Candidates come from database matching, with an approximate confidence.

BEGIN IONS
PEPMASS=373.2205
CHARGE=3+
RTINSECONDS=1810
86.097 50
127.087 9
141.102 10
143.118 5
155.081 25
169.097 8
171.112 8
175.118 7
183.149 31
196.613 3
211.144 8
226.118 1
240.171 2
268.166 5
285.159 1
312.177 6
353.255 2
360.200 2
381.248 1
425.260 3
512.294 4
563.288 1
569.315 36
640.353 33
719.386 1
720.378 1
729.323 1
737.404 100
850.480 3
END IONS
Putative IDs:
1. LGPLPAGSLHR [99%]
Mods: none
Elemental formula: C50H84N16O13
Monoisotopic mass: 1116.6404 Da
Precursor mass error: -0.6 ppm
Backbone bonds with an ion: 9 of 10
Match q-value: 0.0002
Organism: Sordaria macrospora
Measured neutral mass: 1116.640 Da
Order not shown by the fragments: L1-G2
Identified fragments:
86.097	imm L/I
127.087	int(GP-CO)
141.102	int(PA-CO)
143.118	a2
155.081	int(GP)
169.097	int(PA)
171.112	b2
175.118	y1
183.149	int(PL-CO)
211.144	int(PL)
226.118	int(PAG)
240.171	a3
268.166	b3
285.159	y5++
312.177	y2
353.255	a4
360.200	y7-H2O++
381.248	b4
425.260	y3
512.294	y4
563.288	int(PAGSLH)
569.315	y5
640.353	y6
719.386	y7-H2O
720.378	y7-NH3
737.404	y7
850.480	y8

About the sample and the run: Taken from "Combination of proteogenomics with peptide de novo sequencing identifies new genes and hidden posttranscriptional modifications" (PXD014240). Sample source (organism): Sordaria macrospora. Sample details: strain: R19027 (wild type); genotype: wild type; genome: PRJNA391581; material: mycelium; time: 7 days; medium: BMM liquid medium; method: trypsin digestion, pH 8. Digestion of the proteins employed trypsin.